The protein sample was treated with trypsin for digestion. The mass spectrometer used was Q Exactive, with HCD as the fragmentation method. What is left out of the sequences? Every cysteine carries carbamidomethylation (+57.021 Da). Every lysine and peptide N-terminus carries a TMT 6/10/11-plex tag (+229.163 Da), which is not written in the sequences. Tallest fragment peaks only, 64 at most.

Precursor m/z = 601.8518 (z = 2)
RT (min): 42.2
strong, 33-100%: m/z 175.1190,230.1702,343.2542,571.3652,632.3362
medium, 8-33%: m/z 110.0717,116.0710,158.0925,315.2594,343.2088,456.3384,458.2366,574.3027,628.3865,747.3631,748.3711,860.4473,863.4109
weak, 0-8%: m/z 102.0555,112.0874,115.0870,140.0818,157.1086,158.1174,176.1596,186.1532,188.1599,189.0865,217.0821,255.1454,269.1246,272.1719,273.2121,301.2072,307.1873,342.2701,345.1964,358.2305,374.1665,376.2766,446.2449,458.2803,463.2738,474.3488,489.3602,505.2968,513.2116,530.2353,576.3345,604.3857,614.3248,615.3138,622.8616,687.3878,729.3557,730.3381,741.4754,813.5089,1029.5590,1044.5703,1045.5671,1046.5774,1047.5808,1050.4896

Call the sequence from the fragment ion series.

In neutral form, the 2+ precursor at m/z 601.8518 has a mass of 1201.689 Da.

Take water plus a proton (19.018) as the start and read the y series from the C-terminus:
y1 175.1190: +156.1012 = R
y? 632.3362: +457.2172 = residues not identified by this step
y? 747.3631: +115.0269 = maybe D
y? 860.4473: +113.0842 = L/I
From the final y ion to the full peptide (MH+): 342.25 = L/I with the terminal +229.16

Reading from the N-terminal end, the b series starts at a proton (1.007):
b1 343.2542: +342.2469 = L/I with the terminal +229.16
b2 456.3384: +113.0842 = L/I
b3 571.3652: +115.0268 = maybe D
b4 628.3865: +57.0213 = G
b5 741.4754: +113.0889 = L/I

From b 741.4754, y 175.1190 and the neutral mass: 287.11 = maybe T + W; order not shown

From these steps alone: LL[115.0268]GL[287.11]R. Leu and Ile weigh the same, so both are written L.

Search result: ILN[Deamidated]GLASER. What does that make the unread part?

115.0268 Da is N[Deamidated], whose residues add up to 115.027.
287.11 Da is ASE, whose residues add up to 287.112.
Its calculated mass is 1201.687 Da, and the precursor gives 1201.689.

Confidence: firm, 99%
Labelled peaks: y1 175.1190; y6 632.3362; y7 747.3631; y8 860.4473; b1 343.2542; b2 456.3384; b3 571.3652; b4 628.3865; b5 741.4754; y1-H2O 157.1086; y1-NH3 158.0925; y3-NH3 374.1665; y6-H2O 614.3248; y6-NH3 615.3138; y7-H2O 729.3557; y7-NH3 730.3381; a1 315.2594; internal SE-CO 189.0865; internal SE 217.0821; Imm-E 102.0555; Imm-R-NH3 112.0874; intact tag 230.1702